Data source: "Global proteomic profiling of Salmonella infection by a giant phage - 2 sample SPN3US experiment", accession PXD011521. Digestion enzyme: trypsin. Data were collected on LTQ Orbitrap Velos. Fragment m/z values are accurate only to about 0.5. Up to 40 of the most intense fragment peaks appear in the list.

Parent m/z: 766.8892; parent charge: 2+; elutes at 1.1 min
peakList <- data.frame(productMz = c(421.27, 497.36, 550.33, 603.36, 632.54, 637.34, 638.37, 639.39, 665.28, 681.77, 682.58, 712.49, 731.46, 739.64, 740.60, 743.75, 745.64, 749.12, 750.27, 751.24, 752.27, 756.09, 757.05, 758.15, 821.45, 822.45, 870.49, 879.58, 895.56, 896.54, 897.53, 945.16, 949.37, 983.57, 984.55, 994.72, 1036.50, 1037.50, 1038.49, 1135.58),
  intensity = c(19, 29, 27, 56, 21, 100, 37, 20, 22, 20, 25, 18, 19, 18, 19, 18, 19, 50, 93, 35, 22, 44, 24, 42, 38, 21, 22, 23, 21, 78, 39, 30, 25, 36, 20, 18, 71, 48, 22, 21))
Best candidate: GIVQVSQAISEMDR [0.99]
Modifications: none | Chemical formula: C63H109N19O23S | Theoretical neutral mass: 1531.7664 Da | Precursor mass error: -1.7 ppm | Intensity explained: 65% | Cleavages seen: 10 of 13 | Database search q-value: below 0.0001 | Neutral mass: 1531.764 Da | Residues whose order the peaks leave open: G1-I2, M12-R14
Assignments:
- 637.34: y_5
- 750.27: y_6
- 896.54: b_9
- 1036.50: y_9
- 1037.50: y_9 isotope
- 758.15: prec-18^2
- 897.53: b_9 isotope
- 821.45: y_7
- 638.37: y_5 isotope
- 983.57: b_10
- 751.24: y_6 isotope
- 497.36: b_5
- 550.33: y_4
- 949.37: y_8
- 879.58: b_9-17
- 822.45: y_7 isotope
- 1135.58: y_10
- 632.54: y_11^2
- 984.55: b_10 isotope
- 681.77: y_12^2
- 421.27: y_3
- 712.49: b_7